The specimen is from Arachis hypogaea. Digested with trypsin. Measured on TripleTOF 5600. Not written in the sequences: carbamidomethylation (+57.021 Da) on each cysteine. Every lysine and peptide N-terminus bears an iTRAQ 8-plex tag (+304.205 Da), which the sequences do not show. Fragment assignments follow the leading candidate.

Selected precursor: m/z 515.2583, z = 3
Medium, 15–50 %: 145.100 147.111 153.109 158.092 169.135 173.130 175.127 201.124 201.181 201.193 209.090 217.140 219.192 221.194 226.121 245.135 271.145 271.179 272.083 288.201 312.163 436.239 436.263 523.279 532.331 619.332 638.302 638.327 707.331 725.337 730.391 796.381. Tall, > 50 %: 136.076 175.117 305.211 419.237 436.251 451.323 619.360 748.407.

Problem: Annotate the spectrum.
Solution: 175.117 (y1) | 288.201 (y2) | 419.237 (y3) | 532.331 (y4) | 619.360 (y5) | 748.407 (y6) | 436.251 (b1) | 523.279 (b2) | 638.302 (b3) | 725.337 (b4) | 796.381 (b5) | 158.092 (y1-NH3) | 271.179 (y2-NH3) | 730.391 (y6-H2O) | 707.331 (b4-H2O) | 173.130 (int. SL-CO) | 201.124 (int. SL) | 217.140 (int. LM-CO) | 245.135 (int. LM) | 305.211 (intact tag)

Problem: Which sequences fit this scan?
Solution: MSDSAESLMLR
Match probability: 99%
Other possibilities: n/a

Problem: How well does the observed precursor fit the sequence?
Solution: The deviation from the calculated m/z of 515.2636 is -10.2 ppm.

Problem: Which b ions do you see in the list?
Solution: b1, b2, b3, b4 and b5.

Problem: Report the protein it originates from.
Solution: Serine/threonine-protein phosphatase 2A activator (Ahy_A03g017035, A0A445E5B9), residues 182 to 192; number of other genes with the same peptide: 1.